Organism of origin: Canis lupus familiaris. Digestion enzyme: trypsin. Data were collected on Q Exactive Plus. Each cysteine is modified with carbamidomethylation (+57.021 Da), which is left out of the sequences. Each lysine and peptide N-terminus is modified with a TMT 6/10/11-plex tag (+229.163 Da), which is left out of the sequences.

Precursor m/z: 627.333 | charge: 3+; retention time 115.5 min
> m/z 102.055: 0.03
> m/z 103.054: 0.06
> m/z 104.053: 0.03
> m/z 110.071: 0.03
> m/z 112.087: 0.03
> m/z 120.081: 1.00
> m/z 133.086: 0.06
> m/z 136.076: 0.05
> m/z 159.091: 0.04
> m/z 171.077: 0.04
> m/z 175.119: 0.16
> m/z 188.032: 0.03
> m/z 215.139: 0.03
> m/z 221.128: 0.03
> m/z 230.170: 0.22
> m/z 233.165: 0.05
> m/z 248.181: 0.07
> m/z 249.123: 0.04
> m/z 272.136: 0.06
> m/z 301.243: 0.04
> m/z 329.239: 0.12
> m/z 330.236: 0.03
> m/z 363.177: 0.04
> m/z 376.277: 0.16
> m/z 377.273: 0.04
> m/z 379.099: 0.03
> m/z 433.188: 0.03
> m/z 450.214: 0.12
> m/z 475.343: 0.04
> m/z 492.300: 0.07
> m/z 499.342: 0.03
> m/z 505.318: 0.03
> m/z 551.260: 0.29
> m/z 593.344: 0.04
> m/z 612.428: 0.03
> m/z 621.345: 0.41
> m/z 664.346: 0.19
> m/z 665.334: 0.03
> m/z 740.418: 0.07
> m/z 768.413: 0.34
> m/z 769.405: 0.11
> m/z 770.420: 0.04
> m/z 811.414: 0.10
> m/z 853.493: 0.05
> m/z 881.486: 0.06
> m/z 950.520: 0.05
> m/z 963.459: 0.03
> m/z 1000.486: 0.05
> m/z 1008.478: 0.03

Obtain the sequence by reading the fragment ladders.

The precursor ion at m/z 627.333 carries charge 3+, so its neutral mass is 1878.977 Da.

With water plus a proton (19.018) as the starting point, the y ladder from the C-terminus reads:
y1 175.119: +156.101 = R
y3 363.177: +188.058 = possibly G + M
y4 450.214: +87.037 = S
y5 551.260: +101.046 = T
y6 664.346: +113.086 = L/I
y7 811.414: +147.068 = F
Step from the last y ion to MH+: 1068.57 = a gap of unknown composition

b-ion ladder, read starting at the N-terminus, from a single proton (1.007):
b1 329.239: +328.232 = V with the terminal +229.16
b2 492.300: +163.061 = Y
b3 621.345: +129.045 = E
b4 768.413: +147.068 = F

Joining the ladders at b 768.413 and y 811.414: 301.16 = a gap of unknown composition

Combined: VYEF[301.16 Da]FLTS[188.058 Da]R. These steps give only the mass of each gap. L is written for L/I.

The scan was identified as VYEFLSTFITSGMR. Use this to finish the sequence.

301.16: LST, 301.164 by calculation
188.058: GM, 188.062 by calculation
Total: 1878.975 Da calculated, 1878.977 Da from the precursor.

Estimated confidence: confident
What each peak is: 120.081 is immonium F; 621.345 is b3; 768.413 is b4; 551.260 is y5; 230.170 is cleaved tag; 664.346 is y6; 175.119 is y1; 329.239 is b1; 450.214 is y4; 811.414 is y7; 492.300 is b2; 740.418 is a4; 136.076 is immonium Y; 950.520 is b6-18; 301.243 is a1; 363.177 is y3; 249.123 is int TF; 593.344 is a3; 433.188 is y4-17; 221.128 is int TF-28; 102.055 is immonium E; 215.139 is int IT; 104.053 is immonium M; 112.087 is immonium R-17